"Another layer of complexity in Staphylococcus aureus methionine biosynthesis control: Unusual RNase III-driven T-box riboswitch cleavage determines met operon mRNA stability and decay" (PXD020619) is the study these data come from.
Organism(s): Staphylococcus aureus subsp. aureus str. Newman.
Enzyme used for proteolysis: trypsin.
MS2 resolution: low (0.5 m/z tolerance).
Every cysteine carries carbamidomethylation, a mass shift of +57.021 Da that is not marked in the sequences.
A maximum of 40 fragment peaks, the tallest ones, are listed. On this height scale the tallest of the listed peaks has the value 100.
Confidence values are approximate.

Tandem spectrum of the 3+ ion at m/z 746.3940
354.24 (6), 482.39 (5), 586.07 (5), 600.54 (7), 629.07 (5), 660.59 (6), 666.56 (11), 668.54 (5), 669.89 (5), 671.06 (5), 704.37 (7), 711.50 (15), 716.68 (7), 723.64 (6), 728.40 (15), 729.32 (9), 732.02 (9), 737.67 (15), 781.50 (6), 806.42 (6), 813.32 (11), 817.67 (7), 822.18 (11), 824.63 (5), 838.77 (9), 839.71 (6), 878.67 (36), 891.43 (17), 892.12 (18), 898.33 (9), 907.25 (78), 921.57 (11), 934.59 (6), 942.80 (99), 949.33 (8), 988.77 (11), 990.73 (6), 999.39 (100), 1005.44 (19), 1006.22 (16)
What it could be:
#1 [Delta:H(2)C(2)]-TLLAGLQQNHTLDFQEQVR: 0.35
#2 anything else: 0.65
Precursor neutral mass: 2236.160 Da
Labelled peaks: b3 354.24, b5 482.39, y14(3+) 586.07, y17(3+) 666.56, b13(2+) 716.68, b7 723.64, y6 806.42, y13(2+) 822.18, y14(2+) 878.67, y15(2+) 907.25, y7 921.57, y16(2+) 942.80, y17(2+) 999.39